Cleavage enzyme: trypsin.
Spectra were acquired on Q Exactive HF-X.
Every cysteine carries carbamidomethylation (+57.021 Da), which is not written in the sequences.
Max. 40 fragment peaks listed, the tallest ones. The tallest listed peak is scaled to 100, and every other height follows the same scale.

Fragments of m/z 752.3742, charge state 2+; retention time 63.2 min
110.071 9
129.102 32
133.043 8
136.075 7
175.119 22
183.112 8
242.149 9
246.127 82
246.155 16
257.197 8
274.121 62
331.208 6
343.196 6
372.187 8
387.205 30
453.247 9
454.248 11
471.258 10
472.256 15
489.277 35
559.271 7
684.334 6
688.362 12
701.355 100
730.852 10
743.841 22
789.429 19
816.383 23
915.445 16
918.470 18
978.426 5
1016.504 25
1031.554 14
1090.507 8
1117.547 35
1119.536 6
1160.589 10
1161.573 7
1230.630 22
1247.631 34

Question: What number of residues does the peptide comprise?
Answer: 13 residues long.

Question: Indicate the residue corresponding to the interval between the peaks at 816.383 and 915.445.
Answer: Delta = 99.062; match: valine (V) (residue mass 99.068).

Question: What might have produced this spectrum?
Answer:
  CLLTTVDPDKGER (99%)

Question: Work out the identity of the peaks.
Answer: y6 701.355; a2 246.127; b2 274.121; y10 1117.547; y4 489.277; b3 387.205; y9 1016.504; y7 816.383; y11 1230.630; y1 175.119; y8 915.445; y4-17 472.256; b6 688.362; a1 133.043; y10^2 559.271; y6-17 684.334

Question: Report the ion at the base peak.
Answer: m/z 701.355: y6, the last 6 residues (PDKGER), charge 1+.

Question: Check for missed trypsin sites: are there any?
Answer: The chain stayed uncut after K10, which makes 1.